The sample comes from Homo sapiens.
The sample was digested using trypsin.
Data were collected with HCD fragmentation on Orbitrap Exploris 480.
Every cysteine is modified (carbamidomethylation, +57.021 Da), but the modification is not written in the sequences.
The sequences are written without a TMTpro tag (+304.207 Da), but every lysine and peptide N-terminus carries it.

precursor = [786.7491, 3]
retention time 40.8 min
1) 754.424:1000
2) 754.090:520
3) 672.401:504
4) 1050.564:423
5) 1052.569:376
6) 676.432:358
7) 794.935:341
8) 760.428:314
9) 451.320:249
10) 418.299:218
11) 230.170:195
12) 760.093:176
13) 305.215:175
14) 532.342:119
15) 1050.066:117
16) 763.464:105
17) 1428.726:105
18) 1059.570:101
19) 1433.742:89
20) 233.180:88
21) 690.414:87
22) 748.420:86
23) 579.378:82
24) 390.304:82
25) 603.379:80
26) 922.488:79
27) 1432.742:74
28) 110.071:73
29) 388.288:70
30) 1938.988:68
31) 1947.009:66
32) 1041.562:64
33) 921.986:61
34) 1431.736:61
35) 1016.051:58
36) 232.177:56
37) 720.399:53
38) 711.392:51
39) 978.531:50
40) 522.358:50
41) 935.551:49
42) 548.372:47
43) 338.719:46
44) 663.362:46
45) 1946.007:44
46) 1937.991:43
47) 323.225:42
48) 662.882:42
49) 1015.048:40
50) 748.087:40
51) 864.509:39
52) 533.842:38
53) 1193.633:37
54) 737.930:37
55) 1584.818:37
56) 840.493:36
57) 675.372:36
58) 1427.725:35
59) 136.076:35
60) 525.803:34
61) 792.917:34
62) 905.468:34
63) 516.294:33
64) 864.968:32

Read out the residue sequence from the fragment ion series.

Converting the precursor at m/z 786.7491 (3+) to neutral mass gives 2357.225 Da.

From the C-terminus, the y series, with water plus one proton (19.018) as its origin:
y1 451.320: +432.302 = K(+304.21)
y2 522.358: +71.038 = A
y3 579.378: +57.020 = G
y4 676.432: +97.054 = P
y5 763.464: +87.032 = S
y6 864.509: +101.045 = T
y7 935.551: +71.042 = A
y9 1193.633: +258.082 = a mass that would fit E + E
Going from the last y ion to the whole peptide (MH+): 1164.60 = residues left unassigned

b ions in order from the N-terminus, measured from a proton (1.007):
b1 418.299: +417.292 = L/I with the terminal +304.21
b2 532.342: +114.043 = N
b3 603.379: +71.037 = A

b 603.379 plus y 1193.633 differs from the neutral mass plus two protons by 562.23 = residues left unassigned

Putting the steps together: LNA[562.23][258.082]ATSPGAK. This is not a full sequence. L is written for L/I.

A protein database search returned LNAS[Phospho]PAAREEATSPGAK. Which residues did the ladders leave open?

S[Phospho]PAAR accounts for the 562.23 gap (calc. 562.226).
EE accounts for the 258.082 gap (calc. 258.085).
Its calculated mass is 2357.224 Da, and the precursor gives 2357.225.

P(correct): 99%
Fragment annotation:
* 305.215 = whole tag
* 338.719 = y4(2+)
* 390.304 = a1
* 418.299 = b1
* 451.320 = y1
* 522.358 = y2
* 532.342 = b2
* 579.378 = y3
* 603.379 = b3
* 663.362 = b10-H3PO4(2+)
* 672.401 = b4-H3PO4
* 675.372 = y10(2+)
* 676.432 = y4
* 754.090 = precursor-H3PO4(3+)
* 754.424 = precursor-H3PO4(3+) isotope
* 763.464 = y5
* 792.917 = b13-H3PO4(2+)
* 794.935 = y13(2+)
* 840.493 = b6-H3PO4
* 864.509 = y6
* 864.968 = y15-H3PO4(2+)
* 905.468 = b16-H3PO4(2+)
* 921.986 = y16-H3PO4(2+)
* 922.488 = y16-H3PO4(2+) isotope
* 935.551 = y7
* 1193.633 = y9
* 1584.818 = b13-H3PO4